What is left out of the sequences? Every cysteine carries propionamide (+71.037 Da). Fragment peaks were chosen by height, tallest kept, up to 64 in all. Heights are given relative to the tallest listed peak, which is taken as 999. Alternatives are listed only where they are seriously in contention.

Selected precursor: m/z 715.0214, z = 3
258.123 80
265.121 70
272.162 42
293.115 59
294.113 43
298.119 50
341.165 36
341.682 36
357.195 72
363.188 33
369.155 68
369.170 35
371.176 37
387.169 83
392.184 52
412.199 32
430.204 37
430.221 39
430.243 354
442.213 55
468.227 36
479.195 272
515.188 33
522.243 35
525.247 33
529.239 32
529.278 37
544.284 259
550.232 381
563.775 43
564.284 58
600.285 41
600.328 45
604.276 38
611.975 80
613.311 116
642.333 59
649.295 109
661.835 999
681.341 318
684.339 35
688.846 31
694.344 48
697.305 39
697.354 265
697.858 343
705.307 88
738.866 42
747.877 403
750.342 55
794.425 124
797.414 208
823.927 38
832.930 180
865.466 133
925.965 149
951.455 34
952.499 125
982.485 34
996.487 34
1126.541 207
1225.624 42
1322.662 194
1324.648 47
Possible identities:
1. YEWAVTAPVCSAIHNPTGR (99%)
Modified residues: only the fixed ones
Explained intensity: 83%
Protein match: Protein arginine N-methyltransferase 5 (PRMT5, O14744)
Taxon: Homo sapiens
Observed mass: 2142.042 Da
Ion assignments: {"y12^2": 661.835, "y14^2": 747.877, "b4": 550.232, "y4": 430.243, "y13^2+i": 697.858, "y6": 681.341, "b3": 479.195, "y13^2": 697.354, "y5": 544.284, "y15^2": 797.414, "y10": 1126.541, "y12": 1322.662, "y16^2": 832.930, "y17^2": 925.965, "y8": 865.466, "y9": 952.499, "y7": 794.425, "y11^2": 613.311, "b5": 649.295, "internal EWA": 387.169, "internal WA": 258.123, "internal WAV": 357.195, "a2": 265.121, "internal EWA-H2O": 369.155, "b2": 293.115, "internal PVCSAI": 642.333, "internal APVC": 442.213, "b6": 750.342, "y10^2": 563.775, "y14-H2O^2": 738.866, "y11": 1225.624, "internal AVT": 272.162, "y16-H2O^2": 823.927, "internal PVC": 371.176, "y13-NH3^2": 688.846}

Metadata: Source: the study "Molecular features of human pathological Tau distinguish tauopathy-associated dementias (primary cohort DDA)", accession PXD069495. This sample is of Homo sapiens origin. The sample: material: cerebral cortex; clinical group: Alzheimer disease; extract: sarkosyl-insoluble fraction. Protein digestion was performed with trypsin. The instrument was timsTOF Pro.